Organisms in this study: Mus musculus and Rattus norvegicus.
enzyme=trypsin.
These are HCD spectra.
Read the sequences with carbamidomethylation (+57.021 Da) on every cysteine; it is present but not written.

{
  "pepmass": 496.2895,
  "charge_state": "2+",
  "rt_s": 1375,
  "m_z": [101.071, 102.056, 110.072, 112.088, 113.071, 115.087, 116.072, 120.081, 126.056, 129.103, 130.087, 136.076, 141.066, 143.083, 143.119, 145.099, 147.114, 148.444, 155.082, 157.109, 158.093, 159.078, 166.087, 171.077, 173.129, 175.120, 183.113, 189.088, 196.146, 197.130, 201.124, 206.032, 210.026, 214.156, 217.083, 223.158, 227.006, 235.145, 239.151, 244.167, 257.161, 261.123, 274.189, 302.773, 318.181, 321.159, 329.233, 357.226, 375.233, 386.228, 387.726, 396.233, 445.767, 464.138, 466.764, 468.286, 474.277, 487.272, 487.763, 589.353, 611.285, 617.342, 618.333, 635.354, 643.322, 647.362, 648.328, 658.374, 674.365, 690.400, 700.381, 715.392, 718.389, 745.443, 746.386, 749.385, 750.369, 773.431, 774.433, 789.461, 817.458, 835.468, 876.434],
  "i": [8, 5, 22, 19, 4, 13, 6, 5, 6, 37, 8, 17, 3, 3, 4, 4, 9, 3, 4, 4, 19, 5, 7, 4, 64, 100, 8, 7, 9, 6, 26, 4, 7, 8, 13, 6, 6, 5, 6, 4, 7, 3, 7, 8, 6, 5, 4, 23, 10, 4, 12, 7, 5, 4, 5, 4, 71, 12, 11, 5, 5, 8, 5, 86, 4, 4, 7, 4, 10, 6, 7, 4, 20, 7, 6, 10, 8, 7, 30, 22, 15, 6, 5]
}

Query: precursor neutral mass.
Take the m/z, subtract 1.00728, multiply what remains by 2, and you get 990.564 Da.

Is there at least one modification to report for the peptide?
The answer is no.

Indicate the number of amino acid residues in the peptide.
8 amino acid residues.

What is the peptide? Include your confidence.
- TVRPYTVR | confident, 99%

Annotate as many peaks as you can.
imm(R-17)	112.09
imm(Y)	136.08
y1-18	157.11
y1-17	158.09
a2	173.13
y1	175.12
b2-18	183.11
b2	201.12
y2-17	257.16
int(PY)	261.12
y2	274.19
y5(2+)	318.18
a3	329.23
b3	357.23
y3	375.23
y6(2+)	396.23
y7(2+)	445.77
b5	617.34
y5-17	618.33
y5	635.35
a6	690.40
b6-18	700.38
b6	718.39
y6-17	774.43
a7	789.46
b7	817.46

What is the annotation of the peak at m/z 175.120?
What appears at m/z 175.120 is y1, namely the last residue (R), charge 1+.